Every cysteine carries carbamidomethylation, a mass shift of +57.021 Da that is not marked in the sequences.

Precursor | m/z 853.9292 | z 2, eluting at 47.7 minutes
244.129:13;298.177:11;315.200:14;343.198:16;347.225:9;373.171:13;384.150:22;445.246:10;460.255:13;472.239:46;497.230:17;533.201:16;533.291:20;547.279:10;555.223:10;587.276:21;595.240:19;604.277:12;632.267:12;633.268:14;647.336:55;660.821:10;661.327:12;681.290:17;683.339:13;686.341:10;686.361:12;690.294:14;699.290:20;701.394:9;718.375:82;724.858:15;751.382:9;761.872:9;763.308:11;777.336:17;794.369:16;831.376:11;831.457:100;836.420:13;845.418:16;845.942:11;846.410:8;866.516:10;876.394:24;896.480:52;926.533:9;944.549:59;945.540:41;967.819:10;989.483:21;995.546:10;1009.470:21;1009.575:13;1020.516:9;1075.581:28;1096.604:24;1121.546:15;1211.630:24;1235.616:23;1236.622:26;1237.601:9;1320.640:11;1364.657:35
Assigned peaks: 347.225 [y3 +TVK], 533.291 [y5 +DA], 647.336 [y6 +N], 718.375 [y7 +A], 831.457 [y8 +I], 944.549 [y9 +I], 1075.581 [y10 +M], 1235.616 [y11 +C], 1364.657 [y12 +E], 244.129 [b3 +VSG], 343.198 [b4 +V], 472.239 [b5 +E], 632.267 [b6 +C], 763.308 [b7 +M], 876.394 [b8 +I], 989.483 [b9 +I], 926.533 [y9-H2O], 604.277 [a6], 845.418 [precursor-NH3^2], 373.171 [int SGVE], 1236.622 [y11 iso1]
Candidate: VSGVECMIIANDATVK
Estimated confidence: near certain, 99%
Molecular formula: C71H123N19O25S2 | Precursor error: +3.5 ppm | Backbone bonds with an ion: 10 of 15 | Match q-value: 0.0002 | Protein's organism: Homo sapiens | Residues whose order the peaks leave open: V1-G3, D12-A13, T14-K16

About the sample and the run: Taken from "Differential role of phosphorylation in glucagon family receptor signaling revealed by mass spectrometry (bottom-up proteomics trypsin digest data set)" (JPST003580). The sample was sourced from Homo sapiens. Sample details: strain: FreeStyle 293-F; material: cells; treatment: glucagon (1-29); dose: 1 µM; time: 10 min. Digested with trypsin.